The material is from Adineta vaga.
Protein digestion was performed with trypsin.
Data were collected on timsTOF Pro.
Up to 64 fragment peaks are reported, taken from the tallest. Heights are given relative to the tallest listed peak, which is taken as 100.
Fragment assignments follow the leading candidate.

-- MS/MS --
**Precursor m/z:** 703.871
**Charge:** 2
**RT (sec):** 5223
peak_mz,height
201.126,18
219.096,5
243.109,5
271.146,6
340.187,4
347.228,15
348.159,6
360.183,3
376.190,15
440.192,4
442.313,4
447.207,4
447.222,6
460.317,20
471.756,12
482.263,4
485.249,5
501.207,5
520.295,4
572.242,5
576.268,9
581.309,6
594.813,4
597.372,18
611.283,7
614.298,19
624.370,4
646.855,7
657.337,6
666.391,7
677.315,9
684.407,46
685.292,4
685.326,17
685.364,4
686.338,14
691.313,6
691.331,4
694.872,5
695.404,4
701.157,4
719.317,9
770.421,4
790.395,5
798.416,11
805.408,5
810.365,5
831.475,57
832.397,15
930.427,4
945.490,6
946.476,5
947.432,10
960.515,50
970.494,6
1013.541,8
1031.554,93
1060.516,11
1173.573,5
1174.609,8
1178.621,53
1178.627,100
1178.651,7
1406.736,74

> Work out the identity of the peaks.
y3+ +LSK: 347.228
y4+ +I: 460.317
y5+ +H: 597.372
y6+ +S: 684.407
y7+ +F: 831.475
y8+ +E: 960.515
y9+ +A: 1031.554
y10+ +F: 1178.621
b3+ +DLF: 376.190
b4+ +A: 447.222
b5+ +E: 576.268
b7+ +FS: 810.365
b8+ +H: 947.432
b9+ +I: 1060.516
b10+ +L: 1173.573
y6-H2O+: 666.391
y8-H2O++: 471.756
y9-H2O+: 1013.541
y10-NH3++: 581.309
a2+: 201.126
p-H2O++: 694.872
p+: 1406.736
int. FSHI: 485.249
int. EFSH: 501.207

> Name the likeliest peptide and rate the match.
DLFAEFSHILSK [0.99]

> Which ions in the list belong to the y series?
y3, y4, y5, y6, y7, y8, y9 and y10.